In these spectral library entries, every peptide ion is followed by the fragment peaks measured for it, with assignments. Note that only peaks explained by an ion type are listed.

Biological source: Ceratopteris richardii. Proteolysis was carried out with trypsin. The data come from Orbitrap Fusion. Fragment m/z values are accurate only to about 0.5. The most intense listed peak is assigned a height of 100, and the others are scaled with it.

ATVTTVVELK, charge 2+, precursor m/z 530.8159
260.09	11	y2
389.32	9	y3
488.47	14	y4
495.33	20	y9++
521.51	100	precursor-H2O++
587.27	17	y5
588.32	7	y5 isotope
670.53	8	y6-H2O
672.46	12	b7
673.63	7	b7 isotope
688.44	30	y6
689.41	9	y6 isotope
789.50	30	y7
801.32	16	b8
802.21	8	b8 isotope
888.47	38	y8
889.53	14	y8 isotope
Assignment confidence: 99%